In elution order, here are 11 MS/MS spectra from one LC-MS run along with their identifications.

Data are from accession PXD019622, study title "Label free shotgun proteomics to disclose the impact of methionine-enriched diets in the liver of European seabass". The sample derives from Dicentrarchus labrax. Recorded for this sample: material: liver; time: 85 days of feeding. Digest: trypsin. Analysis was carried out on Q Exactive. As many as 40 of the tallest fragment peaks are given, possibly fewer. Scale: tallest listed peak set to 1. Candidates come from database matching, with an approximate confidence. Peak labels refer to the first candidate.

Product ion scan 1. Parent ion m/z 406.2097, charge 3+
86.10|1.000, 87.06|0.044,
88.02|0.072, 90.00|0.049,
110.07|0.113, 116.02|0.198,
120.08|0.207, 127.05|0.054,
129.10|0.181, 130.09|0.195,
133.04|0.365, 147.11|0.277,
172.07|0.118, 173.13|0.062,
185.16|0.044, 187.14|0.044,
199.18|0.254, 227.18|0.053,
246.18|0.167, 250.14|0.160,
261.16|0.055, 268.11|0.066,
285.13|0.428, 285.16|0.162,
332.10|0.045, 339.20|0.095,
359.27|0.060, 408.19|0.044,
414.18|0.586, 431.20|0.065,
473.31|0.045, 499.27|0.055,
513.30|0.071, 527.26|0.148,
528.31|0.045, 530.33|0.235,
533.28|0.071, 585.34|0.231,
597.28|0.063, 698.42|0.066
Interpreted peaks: y1 147.11; y2 246.18; y3 359.27; y4 473.31; y5 530.33; b2 285.13; b3 414.18; b4 527.26; y1-H2O 129.10; y1-NH3 130.09; y5-NH3 513.30; a4 499.27; int GN 172.07; int GNL 285.16; int C[+57.0215]GN 332.10; immonium L/I 86.10; immonium N 87.06; immonium H 110.07; immonium F 120.08; immonium C(cam) 133.04
Candidate peptides: {"FHEIC[+57.0215]GNLVK": "secure"}

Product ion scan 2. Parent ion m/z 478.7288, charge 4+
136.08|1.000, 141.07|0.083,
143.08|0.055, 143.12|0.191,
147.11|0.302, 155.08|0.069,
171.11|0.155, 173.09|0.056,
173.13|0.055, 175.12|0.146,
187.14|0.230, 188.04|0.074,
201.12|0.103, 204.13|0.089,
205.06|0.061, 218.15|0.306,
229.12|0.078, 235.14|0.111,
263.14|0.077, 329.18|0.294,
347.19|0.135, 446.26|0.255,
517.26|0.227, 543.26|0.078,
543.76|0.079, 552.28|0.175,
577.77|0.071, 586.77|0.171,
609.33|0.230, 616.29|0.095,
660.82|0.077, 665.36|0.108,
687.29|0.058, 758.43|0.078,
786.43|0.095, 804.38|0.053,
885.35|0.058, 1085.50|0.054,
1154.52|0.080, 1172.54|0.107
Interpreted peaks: y1 147.11; y2 218.15; y3 347.19; y4 446.26; y5 609.33; b2 171.11; b9 1085.50; b9²⁺ 543.26; b10 1172.54; b10²⁺ 586.77; y2-NH3 201.12; y3-H2O 329.18; b10-H2O 1154.52; b10-H2O²⁺ 577.77; a2 143.12; int VE 229.12; int YV-CO 235.14; int YV 263.14; immonium Y 136.08; b9²⁺ isotope 543.76
Candidate peptides: {"AVVHYRDDESMYVEAK": "secure"}

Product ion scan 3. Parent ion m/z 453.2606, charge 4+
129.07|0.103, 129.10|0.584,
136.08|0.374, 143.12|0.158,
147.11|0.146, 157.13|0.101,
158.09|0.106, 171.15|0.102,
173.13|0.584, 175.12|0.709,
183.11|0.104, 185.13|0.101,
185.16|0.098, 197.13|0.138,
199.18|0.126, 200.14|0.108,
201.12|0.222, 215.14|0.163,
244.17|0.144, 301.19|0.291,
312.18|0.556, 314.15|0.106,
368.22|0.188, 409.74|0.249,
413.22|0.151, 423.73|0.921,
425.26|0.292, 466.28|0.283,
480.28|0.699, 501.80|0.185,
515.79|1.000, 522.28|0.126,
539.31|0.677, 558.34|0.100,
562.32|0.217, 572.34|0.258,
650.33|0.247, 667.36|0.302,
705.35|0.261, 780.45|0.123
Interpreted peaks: y1 175.12; y2 312.18; y3 425.26; y4 539.31; y5 667.36; y6 780.45; b6²⁺ 423.73; b7²⁺ 480.28; b8²⁺ 515.79; b9²⁺ 572.34; y1-NH3 158.09; y4-NH3 522.28; y5-NH3 650.33; int LA-CO 157.13; int LA 185.13; immonium Y 136.08
Candidate peptides: {"RRLEYQLALQNLHR": "secure"}

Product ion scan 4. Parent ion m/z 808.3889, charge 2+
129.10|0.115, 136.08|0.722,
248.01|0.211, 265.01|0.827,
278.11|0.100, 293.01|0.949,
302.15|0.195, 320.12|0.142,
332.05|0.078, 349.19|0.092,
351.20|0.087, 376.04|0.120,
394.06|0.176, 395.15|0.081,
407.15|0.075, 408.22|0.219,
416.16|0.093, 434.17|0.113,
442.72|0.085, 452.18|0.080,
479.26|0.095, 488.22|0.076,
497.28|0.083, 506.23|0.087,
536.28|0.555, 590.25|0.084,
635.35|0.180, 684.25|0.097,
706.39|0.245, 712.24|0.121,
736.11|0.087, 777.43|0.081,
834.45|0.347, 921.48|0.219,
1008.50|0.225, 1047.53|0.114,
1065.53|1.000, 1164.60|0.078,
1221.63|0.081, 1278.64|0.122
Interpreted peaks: y3 351.20; y4 408.22; y5 479.26; y6 536.28; y7 635.35; y8 706.39; y9 777.43; y10 834.45; y11 921.48; y12 1008.50; y13 1065.53; y14 1164.60; y15 1221.63; y16 1278.64; b4 395.15; b5 452.18; y1-H2O 129.10; y13-H2O 1047.53; b3-H2O 320.12; b5-H2O 434.17; b7-H2O 590.25; int YGG 278.11; immonium Y 136.08
Candidate peptides: {"SSYGGVGSSGAAVGAGGFK": "secure"}

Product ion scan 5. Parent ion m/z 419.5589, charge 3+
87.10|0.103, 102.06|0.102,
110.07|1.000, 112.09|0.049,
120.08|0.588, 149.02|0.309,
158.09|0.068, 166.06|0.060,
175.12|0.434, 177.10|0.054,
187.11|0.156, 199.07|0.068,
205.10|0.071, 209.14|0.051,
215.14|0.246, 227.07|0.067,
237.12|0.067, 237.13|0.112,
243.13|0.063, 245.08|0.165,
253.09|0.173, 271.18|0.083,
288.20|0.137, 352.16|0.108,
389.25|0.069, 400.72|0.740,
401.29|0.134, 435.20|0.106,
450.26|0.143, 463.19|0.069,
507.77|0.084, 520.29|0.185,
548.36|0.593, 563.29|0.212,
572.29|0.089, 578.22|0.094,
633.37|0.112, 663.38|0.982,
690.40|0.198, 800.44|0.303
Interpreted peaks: y1 175.12; y2 288.20; y3 401.29; y4 548.36; y5 663.38; y6 800.44; y6²⁺ 400.72; y7²⁺ 450.26; y8²⁺ 507.77; y9²⁺ 572.29; b2 243.13; y1-NH3 158.09; y2-NH3 271.18; y9-H2O²⁺ 563.29; a2 215.14; int VH-CO 209.14; int ED-H2O 227.07; int VH 237.13; int ED 245.08; int HD 253.09; int DVH 352.16; immonium E 102.06; immonium H 110.07; immonium R-NH3 112.09; immonium F 120.08
Candidate peptides: {"LEDVHDFLLR": "secure"}

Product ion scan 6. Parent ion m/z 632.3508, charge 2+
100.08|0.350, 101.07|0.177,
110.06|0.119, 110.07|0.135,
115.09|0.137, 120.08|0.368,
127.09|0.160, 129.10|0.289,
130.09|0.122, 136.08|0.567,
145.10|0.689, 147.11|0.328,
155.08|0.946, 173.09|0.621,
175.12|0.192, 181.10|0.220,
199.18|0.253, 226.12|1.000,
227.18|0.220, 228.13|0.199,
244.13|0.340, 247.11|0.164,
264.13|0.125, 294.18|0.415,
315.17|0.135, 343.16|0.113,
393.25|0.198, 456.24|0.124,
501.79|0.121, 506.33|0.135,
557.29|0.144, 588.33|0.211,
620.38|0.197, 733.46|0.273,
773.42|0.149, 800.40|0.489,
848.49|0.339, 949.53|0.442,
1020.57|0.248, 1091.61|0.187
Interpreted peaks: y1 147.11; y2 294.18; y3 393.25; y4 506.33; y5 620.38; y6 733.46; y7 848.49; y8 949.53; y9 1020.57; y10 1091.61; b2 173.09; b3 244.13; b4 315.17; y1-H2O 129.10; y1-NH3 130.09; y9-H2O²⁺ 501.79; b2-H2O 155.08; b3-H2O 226.12; a2 145.10; int LN 228.13; int DLN 343.16; int DLNL 456.24; immonium F 120.08
Candidate peptides: {"ATAATDLNLVFK": "secure"}

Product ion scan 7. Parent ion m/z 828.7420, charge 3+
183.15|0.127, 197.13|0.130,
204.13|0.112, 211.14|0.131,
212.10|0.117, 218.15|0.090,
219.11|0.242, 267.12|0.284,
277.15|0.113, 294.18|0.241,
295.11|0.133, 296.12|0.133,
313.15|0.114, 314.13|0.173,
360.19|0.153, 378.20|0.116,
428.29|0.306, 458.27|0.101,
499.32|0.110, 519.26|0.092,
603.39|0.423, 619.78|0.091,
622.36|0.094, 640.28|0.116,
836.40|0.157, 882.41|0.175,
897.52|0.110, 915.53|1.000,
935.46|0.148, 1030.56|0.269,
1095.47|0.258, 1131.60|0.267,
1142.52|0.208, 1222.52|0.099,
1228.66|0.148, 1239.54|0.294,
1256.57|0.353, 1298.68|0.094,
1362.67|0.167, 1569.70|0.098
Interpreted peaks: y2 294.18; y3²⁺ 197.13; y5 603.39; y8 915.53; y8²⁺ 458.27; y9 1030.56; y10 1131.60; y11 1228.66; b9 1142.52; b10 1256.57; b13 1569.70; y2-NH3 277.15; y8-H2O 897.52; b5-NH3 640.28; b7-NH3 882.41; b10-NH3 1239.54; b10-H2O²⁺ 619.78; int PL-CO 183.15; int PL 211.14; int NP 212.10; int PTD-H2O 296.12; int NPT 313.15; int PTD 314.13; int PNTPLV 622.36
Candidate peptides: {"QEGWRLENENPTDPNTPLVFK": "probable"}

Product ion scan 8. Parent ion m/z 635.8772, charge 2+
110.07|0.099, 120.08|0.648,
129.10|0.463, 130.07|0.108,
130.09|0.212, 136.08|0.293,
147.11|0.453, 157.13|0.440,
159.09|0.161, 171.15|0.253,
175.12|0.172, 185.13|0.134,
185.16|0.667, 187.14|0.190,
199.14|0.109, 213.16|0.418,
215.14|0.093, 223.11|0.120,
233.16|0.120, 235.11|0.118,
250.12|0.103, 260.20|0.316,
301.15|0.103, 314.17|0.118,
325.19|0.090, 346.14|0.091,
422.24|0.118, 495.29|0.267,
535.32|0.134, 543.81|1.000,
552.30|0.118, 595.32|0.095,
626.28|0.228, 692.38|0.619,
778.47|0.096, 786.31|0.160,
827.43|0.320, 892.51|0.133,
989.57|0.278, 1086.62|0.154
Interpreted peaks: y1 147.11; y2 260.20; y4 552.30; y6 778.47; y7 892.51; y8 989.57; y8²⁺ 495.29; y9 1086.62; y9²⁺ 543.81; b2 185.13; y1-H2O 129.10; y1-NH3 130.09; a2 157.13; int PNL 325.19; int LPPN 422.24; int PPNLL 535.32; immonium Y 136.08
Candidate peptides: {"ALPPNLLYEIK": "secure"}

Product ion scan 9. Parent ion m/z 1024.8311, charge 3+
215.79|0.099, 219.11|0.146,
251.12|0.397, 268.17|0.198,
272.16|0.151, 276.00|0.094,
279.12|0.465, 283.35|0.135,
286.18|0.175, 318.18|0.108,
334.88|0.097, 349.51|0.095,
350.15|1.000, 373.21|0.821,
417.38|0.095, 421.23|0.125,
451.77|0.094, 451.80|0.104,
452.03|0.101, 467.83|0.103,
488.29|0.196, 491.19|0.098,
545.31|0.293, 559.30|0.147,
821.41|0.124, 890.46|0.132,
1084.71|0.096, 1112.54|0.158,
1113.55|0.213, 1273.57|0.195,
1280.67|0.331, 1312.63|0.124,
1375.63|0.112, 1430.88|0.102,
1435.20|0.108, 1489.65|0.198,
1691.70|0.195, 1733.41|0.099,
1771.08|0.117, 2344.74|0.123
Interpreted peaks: y3 373.21; y5 559.30; y12 1280.67; y21²⁺ 1112.54; y25²⁺ 1312.63; b2 279.12; b3 350.15; a2 251.12; int FA 219.11; int SLA 272.16; int FAV 318.18
Candidate peptides: {"MFAVAESLGGYESLAEHPAIMTHASVPEK": "probable"}
Probable second peptide in the scan: LATASDDTC[+57.0215]GSFFEGPPFK [z=2] - b3 286.18; y4 488.29; y5 545.31; y7 821.41

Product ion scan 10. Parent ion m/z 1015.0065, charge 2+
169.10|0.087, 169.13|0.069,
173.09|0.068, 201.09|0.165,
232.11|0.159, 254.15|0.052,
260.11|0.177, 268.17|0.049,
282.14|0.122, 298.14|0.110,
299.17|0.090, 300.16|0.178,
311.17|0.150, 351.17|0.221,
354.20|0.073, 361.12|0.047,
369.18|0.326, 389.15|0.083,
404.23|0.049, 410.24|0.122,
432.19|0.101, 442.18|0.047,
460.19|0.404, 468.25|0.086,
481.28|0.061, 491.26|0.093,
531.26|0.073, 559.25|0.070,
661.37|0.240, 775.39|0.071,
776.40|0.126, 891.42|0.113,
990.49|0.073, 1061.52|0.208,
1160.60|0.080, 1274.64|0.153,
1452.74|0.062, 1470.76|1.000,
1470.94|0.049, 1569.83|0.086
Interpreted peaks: y3 404.23; y4 491.26; y6 661.37; y7 776.40; y8 891.42; y9 990.49; y10 1061.52; y11 1160.60; y12 1274.64; y14 1470.76; y15 1569.83; b2 201.09; b3 300.16; b4 460.19; b5 559.25; y14-H2O 1452.74; b3-H2O 282.14; b4-H2O 442.18; a2 173.09; a4 432.19; a5 531.26; int VC[+57.0215]-CO 232.11; int VC[+57.0215] 260.11; int PVN 311.17; int VPVN 410.24; int PVNVA 481.28
Candidate peptides: {"EAVC[+57.0215]VPVNVAVDDGLSWAK": "secure"}

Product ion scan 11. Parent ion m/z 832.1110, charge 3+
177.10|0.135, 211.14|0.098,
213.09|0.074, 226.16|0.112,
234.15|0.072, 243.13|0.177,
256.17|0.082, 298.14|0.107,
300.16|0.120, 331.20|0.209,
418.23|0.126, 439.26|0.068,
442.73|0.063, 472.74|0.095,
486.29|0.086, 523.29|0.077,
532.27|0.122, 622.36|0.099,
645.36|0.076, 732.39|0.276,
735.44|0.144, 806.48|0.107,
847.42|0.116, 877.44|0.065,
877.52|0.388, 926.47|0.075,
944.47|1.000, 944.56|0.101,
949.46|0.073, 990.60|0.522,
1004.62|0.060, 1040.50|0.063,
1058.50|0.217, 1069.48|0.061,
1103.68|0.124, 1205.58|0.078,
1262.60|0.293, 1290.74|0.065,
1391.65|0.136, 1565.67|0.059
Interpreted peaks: y2 234.15; y3 331.20; y4 418.23; y5 532.27; y6 645.36; y7 732.39; y8 847.42; y9 944.47; y9²⁺ 472.74; y10 1058.50; y11 1205.58; y12 1262.60; y13 1391.65; b2 211.14; b7 735.44; b8 806.48; b9 877.52; b9²⁺ 439.26; b10 990.60; b11 1103.68; y9-H2O 926.47; y10-H2O 1040.50; int PD 213.09; int PK 226.16; int LE 243.13; int AAL 256.17; int PEA 298.14; int EAV 300.16; int PKPEA 523.29; int PKPEAV 622.36
Candidate peptides: {"LPKPEAVAALLEGFNPDSLNSPSK": "secure"}